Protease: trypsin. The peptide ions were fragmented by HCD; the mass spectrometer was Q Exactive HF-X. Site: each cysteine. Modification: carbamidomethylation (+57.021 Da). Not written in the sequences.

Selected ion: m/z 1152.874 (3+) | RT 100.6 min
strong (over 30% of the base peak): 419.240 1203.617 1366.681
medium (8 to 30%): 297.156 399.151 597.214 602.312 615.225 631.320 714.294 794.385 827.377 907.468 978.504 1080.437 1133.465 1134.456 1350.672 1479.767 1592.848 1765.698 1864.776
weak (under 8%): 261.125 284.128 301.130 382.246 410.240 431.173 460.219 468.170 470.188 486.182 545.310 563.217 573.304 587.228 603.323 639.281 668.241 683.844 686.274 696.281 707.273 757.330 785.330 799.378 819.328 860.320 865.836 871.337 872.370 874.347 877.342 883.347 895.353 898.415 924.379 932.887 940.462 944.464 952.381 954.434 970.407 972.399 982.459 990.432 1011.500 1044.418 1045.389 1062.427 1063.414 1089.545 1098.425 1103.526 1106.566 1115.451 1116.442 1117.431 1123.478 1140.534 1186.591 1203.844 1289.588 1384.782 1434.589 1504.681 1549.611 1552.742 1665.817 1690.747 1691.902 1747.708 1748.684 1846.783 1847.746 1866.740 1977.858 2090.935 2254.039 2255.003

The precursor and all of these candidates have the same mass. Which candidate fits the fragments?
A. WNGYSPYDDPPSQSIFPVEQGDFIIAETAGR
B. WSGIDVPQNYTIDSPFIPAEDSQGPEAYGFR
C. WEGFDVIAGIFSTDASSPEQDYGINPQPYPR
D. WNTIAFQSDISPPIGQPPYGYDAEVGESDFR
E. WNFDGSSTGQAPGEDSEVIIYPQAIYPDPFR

E, sequence WNFDGSSTGQAPGEDSEVIIYPQAIYPDPFR.

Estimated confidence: 99%
Fragment matches: y10 1203.617, y11 1366.681, y3 419.240, y6 794.385, y12 1479.767, y5 631.320, internal-PGEDSE 615.225, y10++ 602.312, y8 978.504, b11-NH3 1134.456, internal-QAP 297.156, y7 907.468, b10 1080.437, y13 1592.848, internal-PGED 399.151, b17 1765.698, b18 1864.776, b11-H2O 1133.465, y11++ 683.844, internal-PQAI 410.240, internal-PQAIY 573.304, y9 1106.566, b10-NH3 1063.414, b19 1977.858, b10-H2O 1062.427, internal-YPQA 460.219, b2 301.130, b8 895.353, b14 1434.589, b18-NH3 1847.746, internal-PGEDS 486.182, b6 707.273, b8-H2O 877.342, b15 1549.611, b17-NH3 1748.684, y9-NH3 1089.545, b9 952.381, b3-NH3 431.173, internal-YP 261.125, y10-NH3 1186.591, b20 2090.935